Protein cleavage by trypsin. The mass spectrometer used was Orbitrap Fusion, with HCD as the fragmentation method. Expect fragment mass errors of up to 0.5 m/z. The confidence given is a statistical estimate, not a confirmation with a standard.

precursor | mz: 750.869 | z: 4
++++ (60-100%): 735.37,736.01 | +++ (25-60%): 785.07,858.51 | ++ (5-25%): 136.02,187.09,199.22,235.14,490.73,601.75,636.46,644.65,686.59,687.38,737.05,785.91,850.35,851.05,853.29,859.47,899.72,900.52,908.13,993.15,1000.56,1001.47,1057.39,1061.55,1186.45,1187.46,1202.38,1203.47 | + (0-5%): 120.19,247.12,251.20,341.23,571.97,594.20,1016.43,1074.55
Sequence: LHNMEDLFGEVM[Oxidation]VPTEEVVEIRGGQR, probability 80% or LHNM[Oxidation]EDLFGEVMVPTEEVVEIRGGQR, probability 10%
Localization is not certain.
Observed mass: 2999.447 Da
What each peak is (best match): y13^2 735.37, y14^2 785.07, y15^2 858.51, y13^3 490.73, b8 1000.56, y16^2 908.13, b7 853.29, b10 1186.45, b8 iso1 1001.47, y6 686.59, y11^2 636.46, b10 iso1 1187.46, b9 1057.39, b2 251.20, Imm-F 120.19, y10^2 571.97, y19^2 1074.55